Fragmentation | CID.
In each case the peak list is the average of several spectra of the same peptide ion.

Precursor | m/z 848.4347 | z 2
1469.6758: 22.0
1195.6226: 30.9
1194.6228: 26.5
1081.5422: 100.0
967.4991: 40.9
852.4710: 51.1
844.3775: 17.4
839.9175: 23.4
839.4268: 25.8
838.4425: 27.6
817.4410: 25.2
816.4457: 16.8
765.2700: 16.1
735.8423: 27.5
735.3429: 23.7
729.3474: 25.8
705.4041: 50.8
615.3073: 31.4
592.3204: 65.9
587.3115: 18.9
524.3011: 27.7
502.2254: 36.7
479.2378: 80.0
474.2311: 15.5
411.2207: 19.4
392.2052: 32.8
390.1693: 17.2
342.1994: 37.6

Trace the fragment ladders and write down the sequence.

The uncharged mass of the precursor at m/z 848.4347 (2+) is 1694.855 Da.

The y-ion series, read from the C-terminus, with a start of 19.018 (water plus a proton):
y 392.2052: +373.1874 = an unread stretch
y 479.2378: +87.0326 = S
y 592.3204: +113.0826 = L/I
y 705.4041: +113.0837 = L/I
y 852.4710: +147.0669 = F
y 967.4991: +115.0281 = D
y 1081.5422: +114.0431 = N
y 1194.6228: +113.0806 = L/I
y 1469.6758: +275.0530 = an unread stretch
Interval from the last y ion to the full peptide (MH+): 226.19 = a mass that would fit L/I + L/I

b ladder, starting at 1.007 for a proton, read from the N-terminus:
b 342.1994: +341.1921 = an unread stretch
b 502.2254: +160.0260 = a gap, perhaps C + G
b 615.3073: +113.0819 = L/I
b 729.3474: +114.0401 = N
b 844.3775: +115.0301 = D

Across the two ladders, b 342.1994 to the complement of y 1469.6758: 115.01 = D

That gives <gap 226.19>D<gap 160.0260>LNDFLLS<gap 373.1874>; these steps do not settle the rest. Each L may be isoleucine.

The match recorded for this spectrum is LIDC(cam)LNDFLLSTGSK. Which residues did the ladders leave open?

226.19: LI, 226.168 by calculation
160.0260: C(cam), 160.031 by calculation
373.1874: TGSK, 373.196 by calculation
Peptide mass: 1694.855 Da (calculated).

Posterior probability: 99%
Peaks accounted for: 342.1994 -> b3; 392.2052 -> y4; 474.2311 -> a4; 479.2378 -> y5; 502.2254 -> b4; 587.3115 -> a5; 592.3204 -> y6; 615.3073 -> b5; 705.4041 -> y7; 729.3474 -> b6; 735.3429 -> y13²⁺; 735.8423 -> y13²⁺ iso1; 839.4268 -> parent-H2O²⁺; 839.9175 -> parent-NH3²⁺; 844.3775 -> b7; 852.4710 -> y8; 967.4991 -> y9; 1081.5422 -> y10; 1194.6228 -> y11; 1195.6226 -> y11 iso1; 1469.6758 -> y13